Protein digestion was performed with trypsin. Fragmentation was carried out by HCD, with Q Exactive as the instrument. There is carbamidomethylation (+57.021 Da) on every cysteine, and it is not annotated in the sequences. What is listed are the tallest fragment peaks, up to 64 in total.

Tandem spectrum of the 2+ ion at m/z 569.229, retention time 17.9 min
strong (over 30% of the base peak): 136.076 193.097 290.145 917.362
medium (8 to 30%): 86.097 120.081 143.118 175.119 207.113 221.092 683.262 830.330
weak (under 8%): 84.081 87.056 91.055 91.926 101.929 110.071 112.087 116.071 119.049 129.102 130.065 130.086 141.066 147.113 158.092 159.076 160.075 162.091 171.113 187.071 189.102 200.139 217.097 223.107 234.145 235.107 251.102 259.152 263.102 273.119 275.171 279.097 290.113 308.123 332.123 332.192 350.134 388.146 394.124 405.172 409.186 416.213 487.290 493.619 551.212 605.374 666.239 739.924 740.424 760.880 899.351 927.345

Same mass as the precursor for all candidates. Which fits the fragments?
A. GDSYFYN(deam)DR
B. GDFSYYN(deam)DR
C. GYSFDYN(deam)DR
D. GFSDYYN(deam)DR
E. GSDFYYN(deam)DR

(C)
For the b and y ions, the match counts are 3 for A, 3 for B, 8 for C, 3 for D and 3 for E.

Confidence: confident
What each peak is:
112.087,imm R-NH3
120.081,imm F
136.076,imm Y
158.092,y1-NH3
175.119,y1
193.097,a2
207.113,int(SF-CO)
217.097,int(SF-H2O)
221.092,b2
223.107,int(YS-CO)
235.107,int(SF)
251.102,int(YS)
263.102,int(FD)
273.119,y2-NH3
279.097,int(DY)
290.113,b3-H2O
290.145,y2
308.123,b3
332.123,int(SFD-H2O)
350.134,int(SFD)
388.146,y3-NH3
394.124,int(DYN(deam))
405.172,y3
551.212,y4-NH3
666.239,y5-NH3
683.262,y5
830.330,y6
899.351,y7-H2O
917.362,y7